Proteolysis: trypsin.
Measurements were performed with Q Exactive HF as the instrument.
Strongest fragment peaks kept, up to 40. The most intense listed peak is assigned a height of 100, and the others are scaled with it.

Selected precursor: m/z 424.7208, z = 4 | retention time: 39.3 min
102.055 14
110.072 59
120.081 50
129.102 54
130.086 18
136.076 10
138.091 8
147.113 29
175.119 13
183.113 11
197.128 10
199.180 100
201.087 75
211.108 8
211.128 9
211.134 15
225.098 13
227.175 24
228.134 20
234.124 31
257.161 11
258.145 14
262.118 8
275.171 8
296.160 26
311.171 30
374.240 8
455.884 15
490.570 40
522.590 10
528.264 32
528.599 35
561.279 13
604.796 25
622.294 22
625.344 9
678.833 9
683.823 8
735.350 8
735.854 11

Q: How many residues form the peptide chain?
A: 14 amino acid residues.

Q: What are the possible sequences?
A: LLNFSHDMINHVQK
Match confidence: 0.99

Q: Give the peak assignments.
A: 147.11 [y_1] | 275.17 [y_2] | 138.09 [y_2²⁺] | 374.24 [y_3] | 625.34 [y_5] | 561.28 [y_9²⁺] | 604.80 [y_10²⁺] | 735.35 [y_12²⁺] | 490.57 [y_12³⁺] | 528.26 [y_13³⁺] | 227.18 [b_2] | 129.10 [y_1-H2O] | 130.09 [y_1-NH3] | 257.16 [y_2-H2O] | 258.15 [y_2-NH3] | 199.18 [a_2] | 225.10 [int. SH] | 228.13 [int. LN] | 234.12 [int. NF-CO] | 262.12 [int. NF] | 110.07 [imm(H)] | 120.08 [imm(F)] | 528.60 [y_13³⁺ M+1] | 735.85 [y_12²⁺ M+1]

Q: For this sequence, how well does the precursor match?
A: The m/z calculates to 424.7213, so the error is -1.3 ppm.

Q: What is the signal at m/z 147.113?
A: At m/z 147.113: y_1, corresponding to the last residue (K), charge 1+.

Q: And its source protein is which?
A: Uncharacterized protein YaaN (yaaN, P37535), residues 77 to 90.

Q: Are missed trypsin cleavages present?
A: No missed cleavages.